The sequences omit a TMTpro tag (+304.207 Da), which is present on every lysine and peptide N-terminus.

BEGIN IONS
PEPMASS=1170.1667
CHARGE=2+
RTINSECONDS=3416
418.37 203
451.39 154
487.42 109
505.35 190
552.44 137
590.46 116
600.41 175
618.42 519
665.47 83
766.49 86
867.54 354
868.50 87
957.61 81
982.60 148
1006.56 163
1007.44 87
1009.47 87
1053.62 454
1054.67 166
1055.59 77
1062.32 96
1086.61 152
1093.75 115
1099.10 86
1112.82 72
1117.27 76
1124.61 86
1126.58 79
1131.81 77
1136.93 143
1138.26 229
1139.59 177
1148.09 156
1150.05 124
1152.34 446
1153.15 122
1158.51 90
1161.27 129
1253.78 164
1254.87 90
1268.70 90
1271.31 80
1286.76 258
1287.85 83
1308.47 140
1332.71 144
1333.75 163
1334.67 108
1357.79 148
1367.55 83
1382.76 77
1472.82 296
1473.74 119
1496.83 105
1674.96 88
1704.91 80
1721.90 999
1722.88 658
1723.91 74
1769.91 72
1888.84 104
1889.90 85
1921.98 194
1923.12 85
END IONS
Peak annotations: 451.39: y1, 552.44: y2, 665.47: y3, 766.49: y4, 867.54: y5, 982.60: y6, 1053.62: y7, 1253.78: y9, 1382.76: y10, 1496.83: y11, 1721.90: y13, 1921.98: y15, 418.37: b1, 505.35: b2, 618.42: b3, 957.61: b6, 1086.61: b7, 1286.76: b9, 1357.79: b10, 1472.82: b11, 1674.96: b13, 1704.91: y13-NH3, 487.42: b2-H2O, 600.41: b3-H2O, 1268.70: b9-H2O, 1769.91: b14-H2O, 590.46: a3, 1161.27: precursor-H2O++, 868.50: y5 13C, 1054.67: y7 13C, 1254.87: y9 13C, 1287.85: b9 13C, 1473.74: b11 13C, 1722.88: y13 13C, 1923.12: y15 13C
Ranking:
#1 LSLPQNETVADTTLTK - almost certain
Modified residues: only the fixed ones; Chemical formula: C90[13C]14H177N21[15N]4O34; Calculated monoisotopic mass: 2338.3241 Da; Intensity explained: 66%; Bonds covered: 13 of 15; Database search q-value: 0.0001; Source protein: Echinoderm microtubule-associated protein-like 4 (EML4, Q9HC35); Location: 868-883; Taxon: Homo sapiens; Neutral mass: 2338.319 Da; Residues whose order the peaks leave open: P4-Q5, T8-V9

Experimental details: Origin (species): Homo sapiens. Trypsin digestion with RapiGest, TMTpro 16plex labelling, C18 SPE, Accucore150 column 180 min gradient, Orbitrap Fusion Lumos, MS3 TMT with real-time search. Sample conditions: strain: HEK293T; material: cultured cells; extract: AHA-labelled newly synthesized proteins, streptavidin enrichment. Protein digestion was performed with trypsin. Which instrument and fragmentation? Orbitrap Fusion Lumos and CID. Fragments were measured at unit resolution, so match them within 0.5 m/z.